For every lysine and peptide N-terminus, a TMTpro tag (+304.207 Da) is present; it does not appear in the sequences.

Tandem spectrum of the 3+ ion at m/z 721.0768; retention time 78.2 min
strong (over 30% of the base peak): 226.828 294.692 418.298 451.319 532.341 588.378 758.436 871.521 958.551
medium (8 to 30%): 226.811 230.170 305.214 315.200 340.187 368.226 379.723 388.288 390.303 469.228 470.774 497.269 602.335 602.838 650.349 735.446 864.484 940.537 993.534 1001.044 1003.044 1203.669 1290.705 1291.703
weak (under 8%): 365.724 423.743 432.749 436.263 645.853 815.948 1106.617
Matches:
- LNPELSPLEEFHK 99%
Molecular formula: C87[13C]14H159N19[15N]4O28; Calculated monoisotopic mass: 2160.2076 Da; Mass error: +0.4 ppm; Explained intensity: 80%; Bonds covered: 11 of 12; Source protein: Shikimate synthase (aroK, Q6MHP6); Location: 116-128; Species: Bdellovibrio bacteriovorus
Peak labels:
532.341	b2
451.319	y1
588.378	y2
758.436	b4
958.551	b6
294.692	y2^2+
418.298	b1
871.521	b5
735.446	y3
305.214	cleaved tag
602.838	y7^2+ isotope
1203.669	y7
602.335	y7^2+
940.537	b6-H2O
340.187	internal-PEL
864.484	y4
469.228	internal-PLEE
497.269	y5^2+
368.226	y3^2+
1291.703	y8 isotope
993.534	y5
1290.705	y8
390.303	a1
432.749	y4^2+
423.743	y4-H2O^2+
645.853	y8^2+
1106.617	y6

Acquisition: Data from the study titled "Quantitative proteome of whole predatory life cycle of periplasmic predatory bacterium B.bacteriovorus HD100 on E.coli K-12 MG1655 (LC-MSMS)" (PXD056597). Species of origin: Bdellovibrio bacteriovorus HD100. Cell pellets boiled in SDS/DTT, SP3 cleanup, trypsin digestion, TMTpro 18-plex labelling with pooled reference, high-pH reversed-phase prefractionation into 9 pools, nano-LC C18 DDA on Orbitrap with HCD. Sample details: strain: HD100 and K-12 MG1655; material: cell pellet; genotype: wild type; medium: Ca/HEPES buffer. The proteins had been digested by trypsin. The instrument used was Orbitrap Fusion Lumos.